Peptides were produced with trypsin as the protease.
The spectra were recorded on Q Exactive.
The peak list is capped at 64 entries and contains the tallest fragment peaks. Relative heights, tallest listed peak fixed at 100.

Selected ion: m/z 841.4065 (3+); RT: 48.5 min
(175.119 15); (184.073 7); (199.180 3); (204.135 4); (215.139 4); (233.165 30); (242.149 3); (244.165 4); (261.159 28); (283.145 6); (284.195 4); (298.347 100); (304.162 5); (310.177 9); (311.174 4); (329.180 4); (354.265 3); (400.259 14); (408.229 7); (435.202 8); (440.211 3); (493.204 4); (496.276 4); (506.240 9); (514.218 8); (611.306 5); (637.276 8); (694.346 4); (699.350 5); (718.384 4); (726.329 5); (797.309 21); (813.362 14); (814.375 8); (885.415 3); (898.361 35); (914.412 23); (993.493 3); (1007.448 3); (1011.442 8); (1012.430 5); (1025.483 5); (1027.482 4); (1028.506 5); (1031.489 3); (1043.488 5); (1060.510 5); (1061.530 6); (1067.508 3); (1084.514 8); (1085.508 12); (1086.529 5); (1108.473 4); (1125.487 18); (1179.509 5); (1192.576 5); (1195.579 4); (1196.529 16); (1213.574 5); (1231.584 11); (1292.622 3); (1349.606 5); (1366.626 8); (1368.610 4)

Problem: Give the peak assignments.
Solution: 175.119 -> y1 | 304.162 -> y2 | 435.202 -> y3 | 506.240 -> y4 | 637.276 -> y5 | 797.309 -> y6 | 898.361 -> y7 | 1011.442 -> y8 | 1125.487 -> y9 | 1196.529 -> y10 | 1366.626 -> y12 | 261.159 -> b2 | 408.229 -> b3 | 699.350 -> b6 | 885.415 -> b8 | 1043.488 -> b10 | 1349.606 -> y12-NH3 | 1025.483 -> b10-H2O | 1195.579 -> b12-H2O | 233.165 -> a2 | 215.139 -> LT internal | 242.149 -> GIA internal | 284.195 -> IGI internal | 311.174 -> NLT-H2O internal | 329.180 -> NLT internal

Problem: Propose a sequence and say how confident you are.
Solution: FLFYGAGEASIGIANLTC[+57.0215]MAMER
Estimated confidence: 90%
Probable co-eluting peptide: FLESAGLIDNMVFGITSDDSVYK, charge 3, m/z 841.08; its peaks: 310.177 -> y2 | 496.276 -> y4 | 611.306 -> y5 | 726.329 -> y6 | 813.362 -> y7 | 914.412 -> y8 | 1084.514 -> y10 | 1231.584 -> y11